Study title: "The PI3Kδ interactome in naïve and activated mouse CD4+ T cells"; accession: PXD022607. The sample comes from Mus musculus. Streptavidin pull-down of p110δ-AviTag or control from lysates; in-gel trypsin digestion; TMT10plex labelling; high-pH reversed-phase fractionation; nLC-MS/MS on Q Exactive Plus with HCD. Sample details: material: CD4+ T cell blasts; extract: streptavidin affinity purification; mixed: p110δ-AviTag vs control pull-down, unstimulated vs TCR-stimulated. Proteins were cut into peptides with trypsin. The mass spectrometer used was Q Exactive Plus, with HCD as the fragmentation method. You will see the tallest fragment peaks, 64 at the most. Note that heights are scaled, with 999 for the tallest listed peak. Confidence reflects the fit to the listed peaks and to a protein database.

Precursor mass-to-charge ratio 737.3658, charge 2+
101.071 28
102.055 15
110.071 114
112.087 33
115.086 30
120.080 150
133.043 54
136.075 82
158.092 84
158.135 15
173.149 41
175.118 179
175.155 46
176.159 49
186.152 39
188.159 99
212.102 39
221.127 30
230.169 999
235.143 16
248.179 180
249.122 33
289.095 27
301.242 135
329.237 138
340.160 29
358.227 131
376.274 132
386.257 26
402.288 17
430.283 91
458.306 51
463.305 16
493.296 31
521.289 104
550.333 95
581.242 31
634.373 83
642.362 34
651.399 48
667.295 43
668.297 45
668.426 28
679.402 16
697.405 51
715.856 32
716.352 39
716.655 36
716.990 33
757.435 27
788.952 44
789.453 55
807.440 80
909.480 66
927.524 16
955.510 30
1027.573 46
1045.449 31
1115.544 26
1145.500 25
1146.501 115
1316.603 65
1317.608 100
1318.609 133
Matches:
#1 [+229.1629]-VTFTEFC[+57.0215]QGR (confidence 0.90)
Molecular formula: C62[13C]4H101N16[15N]O19S | Calculated mass: 1472.7285 Da | Mass error: -7.8 ppm | Share of listed intensity explained: 44% | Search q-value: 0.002 | Source protein: RNA N(6)-adenosine-methyltransferase METTL16 (Mettl16, Q9CQG2) | Protein positions: 270-279
Fragment ions:
175.118  y1 +R
667.295  y5
1145.500  y9
329.237  b1 +[+229.1629]-V
430.283  b2 +T
807.440  b5 +FTE
158.092  y1-17
301.242  a1
402.288  a2
101.071  imm Q
102.055  imm E
112.087  imm R-17
120.080  imm F
133.043  imm C(cam)
230.169  whole tag